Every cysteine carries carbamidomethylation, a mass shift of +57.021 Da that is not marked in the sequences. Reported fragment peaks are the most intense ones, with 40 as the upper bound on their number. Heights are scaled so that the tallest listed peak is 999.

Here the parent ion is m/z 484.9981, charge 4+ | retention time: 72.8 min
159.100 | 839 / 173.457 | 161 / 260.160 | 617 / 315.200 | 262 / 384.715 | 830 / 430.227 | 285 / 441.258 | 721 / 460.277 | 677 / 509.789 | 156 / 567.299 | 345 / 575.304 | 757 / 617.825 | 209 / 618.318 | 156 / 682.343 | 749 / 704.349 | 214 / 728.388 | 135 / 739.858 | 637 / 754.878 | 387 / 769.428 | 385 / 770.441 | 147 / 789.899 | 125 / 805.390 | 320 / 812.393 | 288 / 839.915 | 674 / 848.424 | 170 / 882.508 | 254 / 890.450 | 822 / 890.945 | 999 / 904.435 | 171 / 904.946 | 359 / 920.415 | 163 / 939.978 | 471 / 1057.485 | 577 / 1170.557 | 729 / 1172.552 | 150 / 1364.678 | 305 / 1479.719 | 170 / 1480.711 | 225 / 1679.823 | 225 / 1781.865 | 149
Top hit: LETVDETDHLQPLDRR [almost certain]
PTMs: none
Matched intensity: 85%
Protein match: Zinc finger ZZ-type and EF-hand domain-containing protein 1 (Zzef1, Q5SSH7)
Position in protein: 1444-1459
Species: Mus musculus
Identified fragments:
159.100  z1
260.160  c2
315.200  z2
384.715  z6++
430.227  z3
441.258  z7++
460.277  c4
509.789  z8++
567.299  z9++
575.304  c5
617.825  z10++
682.343  z11++
704.349  c6
739.858  z12++
754.878  c13++
769.428  z6+H
805.390  c7
812.393  c14++
839.915  z14++
882.508  z7+H
890.450  c15++
890.945  c15++ iso1
904.435  z15++
920.415  c8
1057.485  c9
1170.557  c10
1479.719  z12+H
1480.711  z12+H iso1
1679.823  z14+H

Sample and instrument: Material from Mus musculus was analysed. Synaptosomes/microsomes isolated by sucrose-gradient centrifugation, cross-linked with 1 mM DSSO, reduced, alkylated, Lys-C/trypsin digested, SCX fractionated; C18 reversed-phase LC on Orbitrap with CID-MS2-MS3-ETD-MS2 acquisition. Experimental condition: run type: fraction series; strain: C57BL/6; material: hippocampus; extract: synaptosome fraction; treatment: DSSO cross-linking; fraction: SCX fraction 17. The enzyme used for digestion was trypsin. Instrument: LTQ Orbitrap Elite, ETD.